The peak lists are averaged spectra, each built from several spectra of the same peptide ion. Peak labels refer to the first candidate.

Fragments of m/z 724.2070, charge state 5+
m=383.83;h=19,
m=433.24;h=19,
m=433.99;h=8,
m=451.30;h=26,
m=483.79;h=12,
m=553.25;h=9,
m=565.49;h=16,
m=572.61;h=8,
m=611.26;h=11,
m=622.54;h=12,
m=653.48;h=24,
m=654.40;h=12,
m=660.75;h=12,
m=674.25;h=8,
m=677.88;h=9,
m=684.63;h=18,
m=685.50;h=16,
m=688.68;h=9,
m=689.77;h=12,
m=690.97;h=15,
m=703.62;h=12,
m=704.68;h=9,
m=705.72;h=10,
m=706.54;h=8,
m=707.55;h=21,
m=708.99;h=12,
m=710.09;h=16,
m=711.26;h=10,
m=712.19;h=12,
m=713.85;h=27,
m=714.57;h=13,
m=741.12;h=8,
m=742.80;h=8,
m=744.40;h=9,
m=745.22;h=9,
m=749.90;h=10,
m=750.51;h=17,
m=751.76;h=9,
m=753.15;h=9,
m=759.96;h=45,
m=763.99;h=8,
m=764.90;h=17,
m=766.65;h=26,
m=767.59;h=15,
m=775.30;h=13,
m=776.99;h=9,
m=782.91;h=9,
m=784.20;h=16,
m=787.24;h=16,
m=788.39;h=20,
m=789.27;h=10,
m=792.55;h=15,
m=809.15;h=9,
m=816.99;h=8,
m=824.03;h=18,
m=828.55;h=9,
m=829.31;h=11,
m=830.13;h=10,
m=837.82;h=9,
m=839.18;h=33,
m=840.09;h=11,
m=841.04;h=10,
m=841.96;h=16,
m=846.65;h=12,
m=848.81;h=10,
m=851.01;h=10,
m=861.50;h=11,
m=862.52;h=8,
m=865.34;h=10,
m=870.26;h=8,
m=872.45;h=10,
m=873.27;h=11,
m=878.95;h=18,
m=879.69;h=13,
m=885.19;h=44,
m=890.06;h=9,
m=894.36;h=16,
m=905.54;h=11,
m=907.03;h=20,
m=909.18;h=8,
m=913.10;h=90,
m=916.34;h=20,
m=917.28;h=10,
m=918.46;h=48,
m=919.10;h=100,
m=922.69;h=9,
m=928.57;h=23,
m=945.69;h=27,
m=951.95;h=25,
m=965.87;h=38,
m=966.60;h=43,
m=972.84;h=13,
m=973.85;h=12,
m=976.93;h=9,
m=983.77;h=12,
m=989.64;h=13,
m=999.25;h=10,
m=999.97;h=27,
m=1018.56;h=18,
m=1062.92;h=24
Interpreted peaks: 451.30 y1, 565.49 y2, 622.54 y3, 653.48 b3, 654.40 b3 M+1, 766.65 b4, 767.59 b4 M+1, 839.18 b19^3+, 894.36 y13^2+, 916.34 b14^2+, 918.46 y22^3+, 965.87 b23^3+, 966.60 b6, 972.84 b15^2+
Likeliest peptide: (itraq8)-GYQIVTNGTENHLVLWDLRPLGLTGNK(itraq8) (confidence 0.99)
Mods: an iTRAQ 8-plex tag on the N-terminus and an iTRAQ 8-plex tag on K27 | Theoretical neutral mass: 3615.9987 Da | Bonds covered: 11 of 26 | Source protein: Serine hydroxymethyltransferase 4 (SHM4, O23254) | Residues: 333-359 | Species: Arabidopsis thaliana

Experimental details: This sample is of Arabidopsis thaliana origin. Fragmentation used: CID. MS2 resolution: low (0.5 m/z tolerance).